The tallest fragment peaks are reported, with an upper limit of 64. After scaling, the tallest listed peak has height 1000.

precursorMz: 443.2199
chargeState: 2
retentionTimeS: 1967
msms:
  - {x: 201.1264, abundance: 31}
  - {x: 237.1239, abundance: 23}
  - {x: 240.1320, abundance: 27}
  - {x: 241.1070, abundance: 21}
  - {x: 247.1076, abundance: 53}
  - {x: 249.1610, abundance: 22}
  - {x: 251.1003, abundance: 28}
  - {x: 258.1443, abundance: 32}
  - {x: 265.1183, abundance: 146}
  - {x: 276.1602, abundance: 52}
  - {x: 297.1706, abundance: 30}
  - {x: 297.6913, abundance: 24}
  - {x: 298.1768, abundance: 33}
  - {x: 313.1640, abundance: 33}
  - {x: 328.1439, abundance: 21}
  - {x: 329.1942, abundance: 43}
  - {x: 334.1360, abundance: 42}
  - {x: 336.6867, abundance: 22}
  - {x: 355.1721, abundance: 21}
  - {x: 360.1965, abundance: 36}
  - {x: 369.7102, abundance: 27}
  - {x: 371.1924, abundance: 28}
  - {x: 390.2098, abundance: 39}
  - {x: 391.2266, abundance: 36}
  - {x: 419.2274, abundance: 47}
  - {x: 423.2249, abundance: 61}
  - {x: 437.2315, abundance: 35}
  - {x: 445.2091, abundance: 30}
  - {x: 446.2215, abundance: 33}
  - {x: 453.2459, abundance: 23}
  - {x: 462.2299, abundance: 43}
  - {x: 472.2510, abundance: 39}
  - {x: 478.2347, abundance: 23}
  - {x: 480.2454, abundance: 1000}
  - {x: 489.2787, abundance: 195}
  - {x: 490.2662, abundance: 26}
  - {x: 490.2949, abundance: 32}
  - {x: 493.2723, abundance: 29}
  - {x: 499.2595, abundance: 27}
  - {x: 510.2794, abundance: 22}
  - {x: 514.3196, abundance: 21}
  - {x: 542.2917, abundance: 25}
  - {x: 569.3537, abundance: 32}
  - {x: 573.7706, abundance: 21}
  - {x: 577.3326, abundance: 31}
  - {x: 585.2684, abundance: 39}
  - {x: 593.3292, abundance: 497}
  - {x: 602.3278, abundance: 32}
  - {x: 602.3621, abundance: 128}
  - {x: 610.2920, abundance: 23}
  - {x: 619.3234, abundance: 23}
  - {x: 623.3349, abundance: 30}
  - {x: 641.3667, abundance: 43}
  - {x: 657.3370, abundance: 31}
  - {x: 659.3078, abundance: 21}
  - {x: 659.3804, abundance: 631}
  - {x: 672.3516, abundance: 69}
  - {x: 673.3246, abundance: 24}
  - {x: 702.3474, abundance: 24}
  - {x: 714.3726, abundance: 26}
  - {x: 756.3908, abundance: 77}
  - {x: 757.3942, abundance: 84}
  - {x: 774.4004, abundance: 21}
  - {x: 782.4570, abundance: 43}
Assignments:
276.1602 → y2 +EK
423.2249 → y3 +F
480.2454 → y4 +G
593.3292 → y5 +I
297.1706 → y5++
756.3908 → y6 +Y
610.2920 → b5
258.1443 → y2-H2O
462.2299 → y4-H2O
445.2091 → b4-H2O
265.1183 → a2
Plausible peptides:
1. EYIGFEK: 98%
Mass error: -3.1 ppm
Share of listed intensity explained: 44%
Cleavages seen: 5 of 6
Residues the ladder does not order: E6-K7

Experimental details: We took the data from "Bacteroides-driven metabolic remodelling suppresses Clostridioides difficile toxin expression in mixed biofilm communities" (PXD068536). Biological source: Phocaeicola dorei CL02T00C15. Biofilms in SAB+ medium under anaerobic conditions; tryptic digestion; label-free nanoLC (C18 PepSep) coupled to timsTOF Pro in DDA-PASEF mode. The sample: strain: CL02T00C15; medium: SAB+ broth. Proteins were proteolysed with trypsin. The data come from timsTOF Pro.